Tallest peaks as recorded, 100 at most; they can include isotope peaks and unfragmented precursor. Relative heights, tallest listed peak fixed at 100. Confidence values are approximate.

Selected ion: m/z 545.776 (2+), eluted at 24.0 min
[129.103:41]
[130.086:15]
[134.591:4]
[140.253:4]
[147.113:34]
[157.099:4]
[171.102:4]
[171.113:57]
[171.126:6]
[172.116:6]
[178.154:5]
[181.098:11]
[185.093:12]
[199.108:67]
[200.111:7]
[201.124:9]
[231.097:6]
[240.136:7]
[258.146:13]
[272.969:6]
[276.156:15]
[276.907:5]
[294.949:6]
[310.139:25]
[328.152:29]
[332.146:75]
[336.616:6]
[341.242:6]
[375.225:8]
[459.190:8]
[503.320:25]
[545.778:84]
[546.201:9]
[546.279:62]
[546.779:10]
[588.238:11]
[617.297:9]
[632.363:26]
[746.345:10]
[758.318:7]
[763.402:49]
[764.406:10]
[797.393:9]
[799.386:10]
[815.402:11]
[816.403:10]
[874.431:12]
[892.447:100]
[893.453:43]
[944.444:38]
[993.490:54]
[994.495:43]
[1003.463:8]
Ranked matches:
#1 PTEMEKVEK (99%)
Modifications: none | Monoisotopic mass: 1089.5376 Da | Explained intensity: 82% | Protein: Heat shock 70 kDa protein 4L (HSPA4L, O95757) | Measured neutral mass: 1089.537 Da | Residues whose order the peaks leave open: none
Marked peaks: 892.447 [y7], 545.778 [prec^2+], 199.108 [b2], 546.279 [prec^2+ iso1], 171.113 [a2], 993.490 [y8], 763.402 [y6], 994.495 [y8 iso1], 893.453 [y7 iso1], 129.103 [y1-18], 944.444 [b8], 147.113 [y1], 328.152 [b3], 632.363 [y5], 503.320 [y4], 310.139 [b3-18], 276.156 [y2], 130.086 [y1-17], 258.146 [y2-18], 874.431 [y7-18], 588.238 [b5], 815.402 [b7], 181.098 [b2-18], 546.779 [prec^2+ iso2], 816.403 [b7 iso1], 764.406 [y6 iso1], 797.393 [b7-18], 459.190 [b4], 375.225 [y3], 200.111 [b2 iso1], 172.116 [a2 iso1], 231.097 [int(TE)]

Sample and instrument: Material from Homo sapiens was analysed. Fragmentation mode: HCD.